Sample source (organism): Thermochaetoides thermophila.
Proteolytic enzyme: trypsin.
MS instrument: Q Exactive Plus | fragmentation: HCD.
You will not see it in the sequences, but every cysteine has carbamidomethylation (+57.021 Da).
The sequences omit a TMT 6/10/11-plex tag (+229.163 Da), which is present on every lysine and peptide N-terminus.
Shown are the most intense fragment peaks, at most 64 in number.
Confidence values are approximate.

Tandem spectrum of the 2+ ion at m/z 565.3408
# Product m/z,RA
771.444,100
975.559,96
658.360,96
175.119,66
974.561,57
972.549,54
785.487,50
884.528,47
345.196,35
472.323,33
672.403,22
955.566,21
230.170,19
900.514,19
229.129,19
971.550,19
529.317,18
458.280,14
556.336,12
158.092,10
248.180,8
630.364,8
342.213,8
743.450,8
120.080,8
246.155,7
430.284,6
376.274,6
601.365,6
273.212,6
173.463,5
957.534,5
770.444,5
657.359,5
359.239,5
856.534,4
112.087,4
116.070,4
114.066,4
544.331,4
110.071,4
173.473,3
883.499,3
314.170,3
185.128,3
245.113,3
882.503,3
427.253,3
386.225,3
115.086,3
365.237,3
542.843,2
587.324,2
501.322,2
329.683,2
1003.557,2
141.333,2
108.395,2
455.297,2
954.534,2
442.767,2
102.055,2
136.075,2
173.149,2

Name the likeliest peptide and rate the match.
  DIAELLAR (99%)

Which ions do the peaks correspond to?
y1 (175.119), y2 (246.155), y3 (359.239), y4 (472.323), y5 (601.365), y6 (672.403), y7 (785.487), b1 (345.196), b2 (458.280), b3 (529.317), b4 (658.360), b5 (771.444), b6 (884.528), b7 (955.566), y1-NH3 (158.092), y2-NH3 (229.129), y3-NH3 (342.213), y4-NH3 (455.297), a2 (430.284), a3 (501.322), a4 (630.364), a5 (743.450), a6 (856.534), precursor-H2O²⁺ (556.336), IA internal (185.128), IAE internal (314.170), IAEL internal (427.253), imm(E) (102.055), imm(R-NH3) (112.087), cleaved tag (230.170)

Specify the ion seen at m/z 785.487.
The ion y7 accounts for m/z 785.487: the last 7 residues (IAELLAR), charge 1+.

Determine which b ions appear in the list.
b1, b2, b3, b4, b5, b6 and b7.